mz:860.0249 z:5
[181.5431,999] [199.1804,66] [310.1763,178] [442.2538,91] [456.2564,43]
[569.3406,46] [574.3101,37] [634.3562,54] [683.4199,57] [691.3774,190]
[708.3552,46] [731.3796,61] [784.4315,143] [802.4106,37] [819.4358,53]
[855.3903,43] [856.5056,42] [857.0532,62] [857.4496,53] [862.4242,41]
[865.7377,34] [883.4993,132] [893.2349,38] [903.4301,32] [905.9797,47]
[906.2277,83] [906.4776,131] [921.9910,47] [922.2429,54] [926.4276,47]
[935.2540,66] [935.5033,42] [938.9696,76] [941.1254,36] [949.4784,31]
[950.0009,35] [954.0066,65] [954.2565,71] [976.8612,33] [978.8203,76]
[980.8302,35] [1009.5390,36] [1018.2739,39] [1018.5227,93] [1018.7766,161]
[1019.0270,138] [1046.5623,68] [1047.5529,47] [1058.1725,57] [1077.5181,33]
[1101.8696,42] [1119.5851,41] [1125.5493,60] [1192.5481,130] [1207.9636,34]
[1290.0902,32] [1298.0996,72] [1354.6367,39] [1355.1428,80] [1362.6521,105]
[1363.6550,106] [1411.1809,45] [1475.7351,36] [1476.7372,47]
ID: RIADISQVYTQNAEMRPLGC(cam)C(cam)MILIGIDEEQGPQVYK
Confidence in the match: highly likely
Formula: C184H299N51O59S4
Monoisotopic mass: 4295.0847 Da
Precursor mass error: +0.8 ppm
Explained intensity: 40%
Bonds covered: 17 of 36
Precursor neutral mass: 4295.088 Da
Annotation: y2 +YK (310.1763), y5 +PQV (634.3562), y6 +G (691.3774), y7 +Q (819.4358), y9 +EE (1077.5181), y10 +D (1192.5481), y12 +GI (1362.6521), y13 +I (1475.7351), b4 (456.2564), b5 +I (569.3406), b7 +SQ (784.4315), b8 +V (883.4993), b8²⁺ (442.2538), b9 +Y (1046.5623), b10²⁺ +T (574.3101), b16²⁺ (938.9696), b22²⁺ (1298.0996), b22³⁺ (865.7377), b23²⁺ +I (1354.6367), b23³⁺ (903.4301), b24²⁺ +L (1411.1809), b24³⁺ (941.1254), b25³⁺ +I (978.8203), y7-NH3 (802.4106), b23²⁺ M+1 (1355.1428), y12 M+1 (1363.6550), y13 M+1 (1476.7372)

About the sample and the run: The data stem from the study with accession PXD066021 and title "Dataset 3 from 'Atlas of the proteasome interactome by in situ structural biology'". organism=Homo sapiens. Proteasomes in HCT116 cells with a biotin-tagged RPN11 subunit were crosslinked in situ with SDA and UV light. Crosslinked proteasomes were pulled down and analysed by crosslinking mass spectrometry to map interactions. Crosslinked peptides were enriched by size-exclusion and strong cation exchange fractionation. Sample conditions: strain: HCT116; material: cells; genotype: RPN11 biotin-TEV tagged knock-in; treatment: in situ SDA UV crosslinking. Enzyme used for proteolysis: trypsin. MS used: Orbitrap Eclipse.